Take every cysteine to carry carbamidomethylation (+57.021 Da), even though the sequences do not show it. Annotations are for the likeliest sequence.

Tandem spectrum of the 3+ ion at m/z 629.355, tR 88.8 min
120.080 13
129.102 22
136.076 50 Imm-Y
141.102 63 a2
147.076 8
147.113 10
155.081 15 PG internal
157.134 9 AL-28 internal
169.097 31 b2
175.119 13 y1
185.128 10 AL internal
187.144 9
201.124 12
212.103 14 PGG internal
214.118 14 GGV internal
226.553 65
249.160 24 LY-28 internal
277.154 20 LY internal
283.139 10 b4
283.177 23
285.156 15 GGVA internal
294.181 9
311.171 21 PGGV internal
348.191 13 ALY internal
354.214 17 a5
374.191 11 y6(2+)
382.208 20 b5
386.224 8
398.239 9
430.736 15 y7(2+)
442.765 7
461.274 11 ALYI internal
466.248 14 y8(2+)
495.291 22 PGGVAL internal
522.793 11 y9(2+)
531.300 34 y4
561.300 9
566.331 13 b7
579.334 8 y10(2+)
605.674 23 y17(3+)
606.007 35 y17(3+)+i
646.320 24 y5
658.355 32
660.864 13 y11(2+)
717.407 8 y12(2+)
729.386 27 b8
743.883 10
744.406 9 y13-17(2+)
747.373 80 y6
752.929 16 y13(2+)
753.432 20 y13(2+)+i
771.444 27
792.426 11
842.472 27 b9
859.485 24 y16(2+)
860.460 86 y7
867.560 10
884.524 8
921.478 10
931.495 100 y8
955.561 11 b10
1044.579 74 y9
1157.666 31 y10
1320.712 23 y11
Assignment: APGGVALYILALTDNKNR [confident]
Formula: C84H140N24O25
Calculated mass: 1885.0421 Da
Matched intensity: 78%
Organism: Fervidobacterium pennivorans
Termini: one end was not made by the enzyme
Order not fixed by the main ion series: N15-N17

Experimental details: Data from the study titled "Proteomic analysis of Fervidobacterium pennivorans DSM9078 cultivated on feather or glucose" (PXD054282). Sample species: Fervidobacterium pennivorans DSM 9078. The sample: strain: DSM 9078; genome: CP003260. Digestion was done with trypsin. Instrument of acquisition: Orbitrap Exploris 480.